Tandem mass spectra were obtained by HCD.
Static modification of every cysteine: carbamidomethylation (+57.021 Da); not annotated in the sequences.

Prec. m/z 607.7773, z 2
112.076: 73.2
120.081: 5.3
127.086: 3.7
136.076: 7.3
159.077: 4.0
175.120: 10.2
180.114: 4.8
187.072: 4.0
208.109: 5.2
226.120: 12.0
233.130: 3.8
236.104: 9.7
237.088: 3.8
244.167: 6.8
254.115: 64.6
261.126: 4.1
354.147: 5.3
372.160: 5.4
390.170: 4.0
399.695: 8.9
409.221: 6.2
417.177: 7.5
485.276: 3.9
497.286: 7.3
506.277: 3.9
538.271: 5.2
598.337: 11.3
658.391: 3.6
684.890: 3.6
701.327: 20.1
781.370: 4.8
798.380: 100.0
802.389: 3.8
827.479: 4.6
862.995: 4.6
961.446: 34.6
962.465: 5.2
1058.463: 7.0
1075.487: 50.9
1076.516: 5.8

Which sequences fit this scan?
(ac)-PNYPYEFSR (prob. 99%)

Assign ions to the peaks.
798.380 (y6) | 112.076 (a1) | 254.115 (b2) | 1075.487 (y8) | 961.446 (y7) | 701.327 (y5) | 226.120 (a2) | 175.120 (y1) | 236.104 (b2-H2O) | 399.695 (y6++) | 417.177 (b3) | 136.076 (imm. Y) | 1058.463 (y8-NH3) | 409.221 (y3) | 120.081 (imm. F) | 261.126 (int YP) | 390.170 (int PYE) | 237.088 (b2-NH3) | 233.130 (int YP-CO)

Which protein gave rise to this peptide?
Thyroglobulin (TG, P01266), residues 2668 to 2676.